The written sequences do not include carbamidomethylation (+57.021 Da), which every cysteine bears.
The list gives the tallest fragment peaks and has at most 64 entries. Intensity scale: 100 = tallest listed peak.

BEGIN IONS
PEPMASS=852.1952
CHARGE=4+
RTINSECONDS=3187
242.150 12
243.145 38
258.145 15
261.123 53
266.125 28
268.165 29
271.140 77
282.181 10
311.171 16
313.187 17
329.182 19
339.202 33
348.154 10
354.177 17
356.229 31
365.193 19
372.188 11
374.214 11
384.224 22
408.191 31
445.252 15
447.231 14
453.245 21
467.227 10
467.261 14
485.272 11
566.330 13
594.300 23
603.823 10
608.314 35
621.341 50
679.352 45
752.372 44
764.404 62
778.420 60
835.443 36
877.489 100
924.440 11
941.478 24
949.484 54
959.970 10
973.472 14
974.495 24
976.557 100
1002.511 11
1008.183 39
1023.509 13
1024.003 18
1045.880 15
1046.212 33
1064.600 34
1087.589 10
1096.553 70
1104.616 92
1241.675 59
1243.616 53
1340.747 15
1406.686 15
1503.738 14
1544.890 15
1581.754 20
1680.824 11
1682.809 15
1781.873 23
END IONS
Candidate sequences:
#1 GAAALTVSETTFGREFNEALVHQVVVAYAAGAR, 90%
Modified residues: none; Formula: C151H237N43O47; Calculated mass: 3404.7477 Da; Intensity explained: 53%; Cleavages seen: 15 of 32; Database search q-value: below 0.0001; Protein: Large ribosomal subunit protein uL4 (rplD, B6EPS6); Observed mass: 3404.752 Da
Peak identities: [(243.145, "a4"), (266.125, "int. HQ"), (271.140, "b4"), (356.229, "a5"), (365.193, "int. VHQ"), (374.214, "y4"), (384.224, "b5"), (445.252, "y5"), (467.261, "b6-H2O"), (485.272, "b6"), (566.330, "b7-H2O"), (608.314, "y6"), (621.341, "y12++"), (679.352, "y7"), (778.420, "y8"), (877.489, "y9"), (941.478, "y26+++"), (974.495, "y27+++"), (976.557, "y10"), (1002.511, "b11"), (1008.183, "y28+++"), (1045.880, "y29+++"), (1046.212, "y29+++ iso1"), (1087.589, "y11-NH3"), (1104.616, "y11"), (1241.675, "y12"), (1340.747, "y13")]
Probable co-eluting peptide: ISPYFFNAGLFNTGR [z=2] - y4 447.231, y5 594.300, y7 764.404, y8 835.443, y9 949.484, y10 1096.553, y11 1243.616, y12 1406.686, y13 1503.738

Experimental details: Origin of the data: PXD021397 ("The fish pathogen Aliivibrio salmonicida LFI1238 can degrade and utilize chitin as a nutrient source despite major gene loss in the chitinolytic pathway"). The sample material stems from Aliivibrio salmonicida LFI1238. Digestion of the proteins employed trypsin. Mass spectrometer: Q Exactive. Fragmentation method: HCD.